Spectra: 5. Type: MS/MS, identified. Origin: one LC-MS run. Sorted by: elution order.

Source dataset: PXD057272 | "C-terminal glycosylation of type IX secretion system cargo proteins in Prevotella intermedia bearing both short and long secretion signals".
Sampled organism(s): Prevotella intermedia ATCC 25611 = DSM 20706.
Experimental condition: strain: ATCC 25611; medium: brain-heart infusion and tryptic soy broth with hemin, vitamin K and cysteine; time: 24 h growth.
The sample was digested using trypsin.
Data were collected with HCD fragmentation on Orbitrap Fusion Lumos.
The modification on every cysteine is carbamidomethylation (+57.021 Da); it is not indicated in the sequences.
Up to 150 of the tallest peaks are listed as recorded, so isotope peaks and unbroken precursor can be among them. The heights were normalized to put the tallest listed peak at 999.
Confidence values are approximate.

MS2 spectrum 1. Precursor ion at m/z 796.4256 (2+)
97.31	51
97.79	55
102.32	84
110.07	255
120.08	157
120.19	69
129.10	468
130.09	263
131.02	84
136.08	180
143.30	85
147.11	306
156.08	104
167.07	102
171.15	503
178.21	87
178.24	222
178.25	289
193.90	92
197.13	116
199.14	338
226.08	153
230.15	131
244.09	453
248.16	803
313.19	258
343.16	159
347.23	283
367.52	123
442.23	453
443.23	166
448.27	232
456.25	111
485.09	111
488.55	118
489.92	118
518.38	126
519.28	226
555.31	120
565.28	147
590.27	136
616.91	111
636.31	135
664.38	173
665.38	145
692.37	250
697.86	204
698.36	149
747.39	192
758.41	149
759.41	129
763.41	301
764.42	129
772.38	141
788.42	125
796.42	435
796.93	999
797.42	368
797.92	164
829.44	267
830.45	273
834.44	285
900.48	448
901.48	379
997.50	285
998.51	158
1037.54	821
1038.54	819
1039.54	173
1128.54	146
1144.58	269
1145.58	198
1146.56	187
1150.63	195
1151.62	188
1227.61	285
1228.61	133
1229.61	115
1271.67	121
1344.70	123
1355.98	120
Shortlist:
1) VVNELHAAYFTVTK (0.99)
Cleavages seen: 12 of 13
Observed mass: 1590.837 Da
Residues whose order the peaks leave open: none
Peak annotations:
* 110.07 = imm H
* 120.08 = imm F
* 129.10 = y1-H2O
* 130.09 = y1-NH3
* 136.08 = imm Y
* 147.11 = y1
* 171.15 = a2
* 199.14 = b2
* 226.08 = int. NE-H2O
* 230.15 = y2-H2O
* 244.09 = int. NE
* 248.16 = y2
* 313.19 = b3
* 343.16 = int. VNE
* 347.23 = y3
* 442.23 = b4
* 443.23 = b4+i
* 448.27 = y4
* 456.25 = int. VNEL
* 519.28 = y9^2
* 555.31 = b5
* 664.38 = a6
* 665.38 = a6+i
* 692.37 = b6
* 758.41 = y6
* 759.41 = y6+i
* 763.41 = b7
* 764.42 = b7+i
* 796.42 = parent^2
* 829.44 = y7
* 830.45 = y7+i
* 834.44 = b8
* 900.48 = y8
* 901.48 = y8+i
* 997.50 = b9
* 998.51 = b9+i
* 1037.54 = y9
* 1038.54 = y9+i
* 1039.54 = y9+2i
* 1144.58 = b10
* 1145.58 = b10+i
* 1150.63 = y10
* 1151.62 = y10+i
* 1227.61 = b11-H2O
* 1228.61 = b11-H2O+i
* 1229.61 = b11-H2O+2i
* 1344.70 = b12

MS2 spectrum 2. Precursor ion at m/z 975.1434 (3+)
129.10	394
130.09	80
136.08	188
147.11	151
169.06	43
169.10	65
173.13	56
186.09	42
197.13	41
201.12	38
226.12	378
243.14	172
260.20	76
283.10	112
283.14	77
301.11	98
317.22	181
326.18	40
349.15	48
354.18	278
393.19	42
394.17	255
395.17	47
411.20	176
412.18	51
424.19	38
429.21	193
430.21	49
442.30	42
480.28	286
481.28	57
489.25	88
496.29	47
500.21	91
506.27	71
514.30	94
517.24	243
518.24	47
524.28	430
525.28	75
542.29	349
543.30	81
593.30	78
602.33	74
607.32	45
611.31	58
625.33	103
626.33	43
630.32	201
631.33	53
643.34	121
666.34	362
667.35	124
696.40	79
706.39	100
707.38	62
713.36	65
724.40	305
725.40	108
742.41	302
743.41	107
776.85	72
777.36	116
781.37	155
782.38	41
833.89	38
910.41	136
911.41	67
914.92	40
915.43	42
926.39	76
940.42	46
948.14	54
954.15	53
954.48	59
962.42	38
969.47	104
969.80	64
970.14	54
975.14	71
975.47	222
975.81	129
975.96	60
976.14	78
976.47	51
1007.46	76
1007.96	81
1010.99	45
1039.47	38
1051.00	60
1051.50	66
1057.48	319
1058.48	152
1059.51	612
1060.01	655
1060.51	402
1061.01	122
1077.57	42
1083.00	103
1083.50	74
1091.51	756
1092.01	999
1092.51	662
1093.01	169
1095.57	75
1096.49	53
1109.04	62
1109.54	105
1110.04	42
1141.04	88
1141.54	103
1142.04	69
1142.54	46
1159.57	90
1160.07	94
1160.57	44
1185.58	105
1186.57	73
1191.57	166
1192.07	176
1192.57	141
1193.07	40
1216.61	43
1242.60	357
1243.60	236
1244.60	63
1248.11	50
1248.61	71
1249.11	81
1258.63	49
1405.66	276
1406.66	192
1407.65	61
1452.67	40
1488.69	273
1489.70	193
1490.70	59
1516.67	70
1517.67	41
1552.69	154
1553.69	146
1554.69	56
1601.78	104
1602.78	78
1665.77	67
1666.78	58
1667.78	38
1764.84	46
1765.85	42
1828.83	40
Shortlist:
1) EGNKITVPAGQYIM[+15.9949]YGKFEDGEYGIK (0.99)
Cleavages seen: 20 of 25
Observed mass: 2922.408 Da
Residues whose order the peaks leave open: E1-N3, P8-A9, G10-Q11, G21-E22
Peak annotations:
* 129.10 = y1-H2O
* 130.09 = y1-NH3
* 136.08 = imm Y
* 147.11 = y1
* 169.06 = b2-H2O
* 169.10 = int. PA
* 173.13 = int. TV-CO
* 186.09 = int. GQ
* 197.13 = int. VP
* 201.12 = int. TV
* 226.12 = int. PAG
* 243.14 = int. NK
* 260.20 = y2
* 283.10 = b3-H2O
* 301.11 = b3
* 317.22 = y3
* 349.15 = int. GQY
* 354.18 = int. PAGQ
* 411.20 = b4-H2O
* 412.18 = b4-NH3
* 424.19 = int. YIM[+15.9949]
* 429.21 = b4
* 430.21 = b4+i
* 442.30 = int. KITV
* 480.28 = y4
* 481.28 = y4+i
* 514.30 = a5
* 517.24 = int. PAGQY
* 518.24 = int. PAGQY+i
* 524.28 = b5-H2O
* 542.29 = b5
* 543.30 = b5+i
* 625.33 = b6-H2O
* 626.33 = b6-H2O+i
* 630.32 = int. PAGQYI
* 631.33 = int. PAGQYI+i
* 643.34 = b6
* 666.34 = y6
* 667.35 = y6+i
* 724.40 = b7-H2O
* 725.40 = b7-H2O+i
* 742.41 = b7
* 743.41 = b7+i
* 776.85 = y13^2
* 777.36 = y13^2+i
* 781.37 = y7
* 782.38 = y7+i
* 910.41 = y8
* 911.41 = y8+i
* 914.92 = y15^2
* 915.43 = y15^2+i
* 969.47 = parent-NH3^3
* 969.80 = parent-NH3^3+i
* 970.14 = parent-NH3^3+2i
* 975.14 = parent^3
* 975.47 = parent^3+i
* 975.81 = parent^3+2i
* 976.14 = parent^3+3i
* 1007.46 = y17^2
* 1007.96 = y17^2+i
* 1039.47 = y9-H2O
* 1057.48 = y9
* 1058.48 = y9+i
* 1059.51 = y19-CH4SO^2
* 1060.01 = y19-CH4SO^2+i
* 1060.51 = y19-CH4SO^2+2i
* 1061.01 = y19-CH4SO^2+3i
* 1077.57 = b11-H2O
* 1083.00 = y19-NH3^2
* 1083.50 = y19-NH3^2+i
* 1091.51 = y19^2
* 1092.01 = y19^2+i
* 1092.51 = y19^2+2i
* 1093.01 = y19^2+3i
* 1095.57 = b11
* 1109.04 = y20-CH4SO^2
* 1109.54 = y20-CH4SO^2+i
* 1110.04 = y20-CH4SO^2+2i
* 1141.04 = y20^2
* 1141.54 = y20^2+i
* 1142.04 = y20^2+2i
* 1142.54 = y20^2+3i
* 1159.57 = y21-CH4SO^2
* 1160.07 = y21-CH4SO^2+i
* 1160.57 = y21-CH4SO^2+2i
* 1185.58 = y10
* 1186.57 = y10+i
* 1191.57 = y21^2
* 1192.07 = y21^2+i
* 1192.57 = y21^2+2i
* 1193.07 = y21^2+3i
* 1242.60 = y11
* 1243.60 = y11+i
* 1244.60 = y11+2i
* 1248.11 = y22^2
* 1248.61 = y22^2+i
* 1249.11 = y22^2+2i
* 1258.63 = b12
* 1405.66 = y12
* 1406.66 = y12+i
* 1407.65 = y12+2i
* 1488.69 = y13-CH4SO
* 1489.70 = y13-CH4SO+i
* 1490.70 = y13-CH4SO+2i
* 1552.69 = y13
* 1553.69 = y13+i
* 1554.69 = y13+2i
* 1601.78 = y14-CH4SO
* 1602.78 = y14-CH4SO+i
* 1665.77 = y14
* 1666.78 = y14+i
* 1667.78 = y14+2i
* 1764.84 = y15-CH4SO
* 1765.85 = y15-CH4SO+i
* 1828.83 = y15

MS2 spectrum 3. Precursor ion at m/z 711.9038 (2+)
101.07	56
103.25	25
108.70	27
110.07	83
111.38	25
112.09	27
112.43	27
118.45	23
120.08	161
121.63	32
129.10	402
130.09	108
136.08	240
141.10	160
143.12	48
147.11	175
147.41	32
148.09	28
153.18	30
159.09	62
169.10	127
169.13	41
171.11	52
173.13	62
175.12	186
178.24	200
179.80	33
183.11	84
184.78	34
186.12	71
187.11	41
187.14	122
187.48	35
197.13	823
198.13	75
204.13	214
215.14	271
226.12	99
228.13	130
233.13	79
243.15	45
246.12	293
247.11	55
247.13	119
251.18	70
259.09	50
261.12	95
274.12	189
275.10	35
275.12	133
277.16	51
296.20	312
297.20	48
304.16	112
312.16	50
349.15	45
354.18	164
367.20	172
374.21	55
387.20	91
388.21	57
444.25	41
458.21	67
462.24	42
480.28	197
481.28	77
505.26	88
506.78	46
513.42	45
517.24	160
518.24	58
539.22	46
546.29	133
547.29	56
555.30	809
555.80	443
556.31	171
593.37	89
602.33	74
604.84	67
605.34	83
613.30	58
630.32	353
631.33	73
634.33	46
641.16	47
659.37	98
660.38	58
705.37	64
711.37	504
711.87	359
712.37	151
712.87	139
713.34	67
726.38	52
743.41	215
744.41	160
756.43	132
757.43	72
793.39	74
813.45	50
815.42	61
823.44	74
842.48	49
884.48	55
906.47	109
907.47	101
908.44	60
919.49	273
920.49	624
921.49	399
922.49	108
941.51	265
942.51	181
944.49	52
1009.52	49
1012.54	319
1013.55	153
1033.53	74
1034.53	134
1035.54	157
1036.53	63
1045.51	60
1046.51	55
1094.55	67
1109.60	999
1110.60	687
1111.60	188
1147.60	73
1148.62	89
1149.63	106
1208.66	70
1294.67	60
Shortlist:
1) ITVPAGQYILYGK (0.99)
Cleavages seen: 11 of 12
Observed mass: 1421.793 Da
Residues whose order the peaks leave open: I1-T2
Peak annotations:
* 101.07 = imm Q
* 129.10 = y1-H2O
* 130.09 = y1-NH3
* 136.08 = imm Y
* 141.10 = int. PA-CO
* 147.11 = y1
* 169.10 = int. PA
* 186.12 = y2-H2O
* 187.11 = y2-NH3
* 187.14 = a2
* 197.13 = b2-H2O
* 198.13 = b2-H2O+i
* 204.13 = y2
* 215.14 = b2
* 226.12 = int. PAG
* 277.16 = int. YI
* 296.20 = b3-H2O
* 297.20 = b3-H2O+i
* 349.15 = int. GQY
* 354.18 = int. PAGQ
* 367.20 = y3
* 462.24 = int. GQYI
* 480.28 = y4
* 481.28 = y4+i
* 506.78 = y9^2
* 517.24 = int. PAGQY
* 518.24 = int. PAGQY+i
* 555.30 = y10^2
* 555.80 = y10^2+i
* 556.31 = y10^2+2i
* 593.37 = y5
* 604.84 = y11^2
* 605.34 = y11^2+i
* 630.32 = int. PAGQYI
* 631.33 = int. PAGQYI+i
* 756.43 = y6
* 757.43 = y6+i
* 884.48 = y7
* 941.51 = y8
* 942.51 = y8+i
* 1012.54 = y9
* 1013.55 = y9+i
* 1109.60 = y10
* 1110.60 = y10+i
* 1111.60 = y10+2i
* 1208.66 = y11

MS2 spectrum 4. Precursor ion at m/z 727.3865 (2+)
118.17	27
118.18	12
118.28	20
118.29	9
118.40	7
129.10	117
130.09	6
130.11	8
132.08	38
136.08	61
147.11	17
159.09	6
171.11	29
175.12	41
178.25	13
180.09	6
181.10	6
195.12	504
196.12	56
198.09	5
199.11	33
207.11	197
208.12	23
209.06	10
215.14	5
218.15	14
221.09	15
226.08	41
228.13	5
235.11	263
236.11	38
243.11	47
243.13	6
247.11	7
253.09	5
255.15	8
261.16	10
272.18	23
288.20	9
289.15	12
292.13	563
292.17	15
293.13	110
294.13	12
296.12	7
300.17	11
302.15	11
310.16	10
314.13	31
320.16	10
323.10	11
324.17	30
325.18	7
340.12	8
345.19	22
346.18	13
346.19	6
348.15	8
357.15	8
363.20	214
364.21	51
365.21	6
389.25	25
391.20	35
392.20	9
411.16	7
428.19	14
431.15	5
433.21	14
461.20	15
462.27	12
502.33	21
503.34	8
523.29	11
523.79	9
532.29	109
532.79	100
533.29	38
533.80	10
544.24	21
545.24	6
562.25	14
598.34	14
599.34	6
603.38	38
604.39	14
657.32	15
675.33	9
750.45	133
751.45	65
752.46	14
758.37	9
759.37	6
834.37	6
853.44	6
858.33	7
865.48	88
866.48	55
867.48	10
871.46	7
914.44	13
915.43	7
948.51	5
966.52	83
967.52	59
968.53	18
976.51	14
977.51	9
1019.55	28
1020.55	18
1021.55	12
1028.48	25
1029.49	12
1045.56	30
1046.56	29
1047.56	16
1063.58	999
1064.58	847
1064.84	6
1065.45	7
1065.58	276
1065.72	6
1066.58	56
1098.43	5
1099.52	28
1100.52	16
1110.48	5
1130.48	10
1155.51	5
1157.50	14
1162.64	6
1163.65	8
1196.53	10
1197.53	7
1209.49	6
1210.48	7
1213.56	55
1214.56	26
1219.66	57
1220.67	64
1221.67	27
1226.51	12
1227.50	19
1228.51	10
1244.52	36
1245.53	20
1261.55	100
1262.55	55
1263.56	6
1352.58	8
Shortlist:
1) AYGVPTDFTITIR (0.99)
Cleavages seen: 11 of 12
Source protein: Formate--tetrahydrofolate ligase (fhs, A0A2D3NBK1)
Observed mass: 1452.758 Da
Residues whose order the peaks leave open: A1-Y2
Peak annotations:
* 136.08 = imm Y
* 171.11 = int. PT-CO
* 175.12 = y1
* 181.10 = int. PT-H2O
* 199.11 = int. PT
* 207.11 = a2
* 208.12 = a2+i
* 215.14 = int. TI
* 221.09 = int. YG
* 235.11 = b2
* 236.11 = b2+i
* 288.20 = y2
* 292.13 = b3
* 293.13 = b3+i
* 294.13 = b3+2i
* 296.12 = int. PTD-H2O
* 314.13 = int. PTD
* 320.16 = int. YGV
* 363.20 = a4
* 364.21 = a4+i
* 365.21 = a4+2i
* 389.25 = y3
* 391.20 = b4
* 392.20 = b4+i
* 461.20 = int. PTDF
* 502.33 = y4
* 503.34 = y4+i
* 523.29 = y9-H2O^2
* 523.79 = y9-H2O^2+i
* 532.29 = y9^2
* 532.79 = y9^2+i
* 533.29 = y9^2+2i
* 533.80 = y9^2+3i
* 562.25 = int. PTDFT
* 603.38 = y5
* 604.39 = y5+i
* 675.33 = int. PTDFTI
* 750.45 = y6
* 751.45 = y6+i
* 752.46 = y6+2i
* 865.48 = y7
* 866.48 = y7+i
* 867.48 = y7+2i
* 948.51 = y8-H2O
* 966.52 = y8
* 967.52 = y8+i
* 968.53 = y8+2i
* 1045.56 = y9-H2O
* 1046.56 = y9-H2O+i
* 1047.56 = y9-H2O+2i
* 1063.58 = y9
* 1064.58 = y9+i
* 1065.58 = y9+2i
* 1066.58 = y9+3i
* 1162.64 = y10
* 1163.65 = y10+i
* 1219.66 = y11
* 1220.67 = y11+i
* 1221.67 = y11+2i

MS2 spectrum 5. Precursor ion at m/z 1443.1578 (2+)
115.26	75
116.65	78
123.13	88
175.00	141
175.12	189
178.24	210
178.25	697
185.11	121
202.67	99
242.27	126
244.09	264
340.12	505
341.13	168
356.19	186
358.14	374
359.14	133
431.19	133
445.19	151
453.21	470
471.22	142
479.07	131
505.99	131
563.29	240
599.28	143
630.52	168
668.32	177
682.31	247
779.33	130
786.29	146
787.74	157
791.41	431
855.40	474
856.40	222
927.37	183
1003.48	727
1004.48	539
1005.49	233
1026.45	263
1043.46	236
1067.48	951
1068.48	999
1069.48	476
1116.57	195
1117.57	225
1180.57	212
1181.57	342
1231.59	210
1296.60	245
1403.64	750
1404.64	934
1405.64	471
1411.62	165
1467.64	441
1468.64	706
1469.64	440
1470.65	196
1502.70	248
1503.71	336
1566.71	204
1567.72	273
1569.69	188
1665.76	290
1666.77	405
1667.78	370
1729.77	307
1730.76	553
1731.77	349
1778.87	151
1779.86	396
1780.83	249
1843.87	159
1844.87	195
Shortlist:
1) ENNLQTDEVIYVGDDIPDYEIM[+15.9949]QR (0.99)
Cleavages seen: 13 of 23
Observed mass: 2884.301 Da
Residues whose order the peaks leave open: E1-N2, T6-V9, G13-D15, P17-D18, Y19-E20, I21-Q23
Peak annotations:
* 175.12 = y1
* 244.09 = b2
* 340.12 = b3-H2O
* 341.13 = b3-H2O+i
* 356.19 = int. NLQ
* 358.14 = b3
* 359.14 = b3+i
* 445.19 = int. TDEV
* 453.21 = b4-H2O
* 471.22 = b4
* 563.29 = y4
* 599.28 = b5
* 682.31 = b6-H2O
* 791.41 = y6-CH4SO
* 855.40 = y6
* 856.40 = y6+i
* 927.37 = b8-NH3
* 1003.48 = y8-CH4SO
* 1004.48 = y8-CH4SO+i
* 1005.49 = y8-CH4SO+2i
* 1043.46 = b9
* 1067.48 = y8
* 1068.48 = y8+i
* 1069.48 = y8+2i
* 1116.57 = y9-CH4SO
* 1117.57 = y9-CH4SO+i
* 1180.57 = y9
* 1231.59 = y10-CH4SO
* 1403.64 = y12-CH4SO
* 1404.64 = y12-CH4SO+i
* 1405.64 = y12-CH4SO+2i
* 1467.64 = y12
* 1468.64 = y12+i
* 1469.64 = y12+2i
* 1470.65 = y12+3i
* 1502.70 = y13-CH4SO
* 1503.71 = y13-CH4SO+i
* 1566.71 = y13
* 1567.72 = y13+i
* 1729.77 = y14
* 1730.76 = y14+i
* 1731.77 = y14+2i
* 1778.87 = y15-CH4SO